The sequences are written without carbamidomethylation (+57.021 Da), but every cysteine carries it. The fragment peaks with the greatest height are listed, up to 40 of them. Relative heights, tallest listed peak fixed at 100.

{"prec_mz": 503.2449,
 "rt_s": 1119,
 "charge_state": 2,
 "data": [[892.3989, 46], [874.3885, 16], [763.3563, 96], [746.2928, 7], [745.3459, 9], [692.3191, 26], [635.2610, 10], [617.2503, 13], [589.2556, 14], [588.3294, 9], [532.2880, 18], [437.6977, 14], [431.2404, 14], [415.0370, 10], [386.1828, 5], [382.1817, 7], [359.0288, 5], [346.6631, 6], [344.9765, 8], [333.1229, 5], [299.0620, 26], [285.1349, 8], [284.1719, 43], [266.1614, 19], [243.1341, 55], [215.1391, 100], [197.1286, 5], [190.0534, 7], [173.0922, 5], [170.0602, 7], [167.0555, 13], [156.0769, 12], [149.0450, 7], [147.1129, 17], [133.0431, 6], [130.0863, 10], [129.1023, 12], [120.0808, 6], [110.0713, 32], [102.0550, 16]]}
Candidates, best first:
1. LEACTFHK [almost certain]
PTMs: only the fixed ones; Cleavages seen: 7 of 7; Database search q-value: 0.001; Measured neutral mass: 1004.475 Da; Cleavage: one end was not made by the enzyme; Stretches of unproven order: none
Explained peaks: 102.06 [imm E]; 110.07 [imm H]; 120.08 [imm F]; 129.10 [y1-H2O]; 130.09 [y1-NH3]; 133.04 [imm C(cam)]; 147.11 [y1]; 215.14 [a2]; 243.13 [b2]; 266.16 [y2-H2O]; 284.17 [y2]; 285.13 [int FH]; 333.12 [int ACT]; 346.66 [y5²⁺]; 382.18 [y6²⁺]; 386.18 [int TFH]; 431.24 [y3]; 437.70 [y7-H2O²⁺]; 532.29 [y4]; 692.32 [y5]; 745.35 [y6-H2O]; 763.36 [y6]; 874.39 [y7-H2O]; 892.40 [y7]

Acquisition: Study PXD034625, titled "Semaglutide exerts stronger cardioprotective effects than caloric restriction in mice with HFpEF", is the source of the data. The analysed material came from Mus musculus. Sample details: material: blood plasma. Peptides were produced with trypsin as the protease. Fragmentation was done with HCD.